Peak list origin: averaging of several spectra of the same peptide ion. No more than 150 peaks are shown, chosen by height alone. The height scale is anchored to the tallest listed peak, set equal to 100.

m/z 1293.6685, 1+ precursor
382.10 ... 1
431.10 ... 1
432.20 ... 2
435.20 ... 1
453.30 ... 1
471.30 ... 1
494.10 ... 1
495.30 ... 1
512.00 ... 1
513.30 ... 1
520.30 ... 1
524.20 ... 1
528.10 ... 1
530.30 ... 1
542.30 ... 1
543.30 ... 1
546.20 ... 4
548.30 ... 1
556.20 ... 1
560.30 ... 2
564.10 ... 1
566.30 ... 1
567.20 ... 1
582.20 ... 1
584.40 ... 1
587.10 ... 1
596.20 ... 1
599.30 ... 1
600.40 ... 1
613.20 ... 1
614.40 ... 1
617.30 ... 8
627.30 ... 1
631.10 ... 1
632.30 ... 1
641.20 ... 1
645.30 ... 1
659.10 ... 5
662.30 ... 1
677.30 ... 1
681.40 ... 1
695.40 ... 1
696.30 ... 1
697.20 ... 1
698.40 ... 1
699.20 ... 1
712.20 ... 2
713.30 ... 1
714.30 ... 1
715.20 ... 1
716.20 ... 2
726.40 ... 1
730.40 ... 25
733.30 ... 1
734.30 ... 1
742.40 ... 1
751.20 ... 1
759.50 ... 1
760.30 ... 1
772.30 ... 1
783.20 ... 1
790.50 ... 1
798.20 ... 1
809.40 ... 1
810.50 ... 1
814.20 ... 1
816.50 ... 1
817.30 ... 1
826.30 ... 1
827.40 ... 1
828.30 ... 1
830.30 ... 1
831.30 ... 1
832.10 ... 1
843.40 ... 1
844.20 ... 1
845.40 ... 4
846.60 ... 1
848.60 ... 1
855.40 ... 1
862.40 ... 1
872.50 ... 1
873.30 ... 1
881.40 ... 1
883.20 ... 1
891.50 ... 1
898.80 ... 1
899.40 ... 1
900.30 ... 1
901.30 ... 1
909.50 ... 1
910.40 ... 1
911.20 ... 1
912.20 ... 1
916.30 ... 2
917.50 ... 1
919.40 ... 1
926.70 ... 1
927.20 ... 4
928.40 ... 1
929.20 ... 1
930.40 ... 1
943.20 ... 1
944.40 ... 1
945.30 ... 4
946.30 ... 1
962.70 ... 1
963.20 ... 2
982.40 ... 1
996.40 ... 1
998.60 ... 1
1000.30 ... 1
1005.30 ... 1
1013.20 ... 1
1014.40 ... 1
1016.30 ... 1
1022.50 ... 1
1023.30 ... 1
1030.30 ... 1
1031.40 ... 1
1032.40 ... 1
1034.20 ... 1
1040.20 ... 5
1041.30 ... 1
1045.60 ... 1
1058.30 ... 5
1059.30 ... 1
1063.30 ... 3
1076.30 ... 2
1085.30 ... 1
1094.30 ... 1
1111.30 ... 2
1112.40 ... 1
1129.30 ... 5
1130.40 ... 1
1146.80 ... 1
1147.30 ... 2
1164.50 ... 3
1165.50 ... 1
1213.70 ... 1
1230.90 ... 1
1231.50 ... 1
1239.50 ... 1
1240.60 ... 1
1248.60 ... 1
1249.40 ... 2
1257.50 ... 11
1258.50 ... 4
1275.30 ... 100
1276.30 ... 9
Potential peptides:
- ETFADIGQTLAK (prob. 99%)
Modified residues: none; Molecular formula: C57H92N14O20; Explained intensity: 55%; Bond coverage: 5 of 11; Organism: Escherichia coli
What each peak is: [(617.30, "y6"), (730.40, "y7 +I"), (845.40, "y8 +D"), (916.30, "y9 +A"), (1164.50, "y11 +TF"), (659.10, "b6-18"), (716.20, "b7-18"), (945.30, "b9-18"), (1058.30, "b10-18"), (1129.30, "b11-18"), (1275.30, "p-18"), (846.60, "y8 iso1"), (946.30, "b9-18 iso1"), (1059.30, "b10-18 iso1"), (1130.40, "b11-18 iso1"), (1165.50, "y11 iso1")]

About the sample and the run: The sample was sourced from Escherichia coli. Fragmented by CID. The fragment scans are low resolution (about ±0.5 m/z).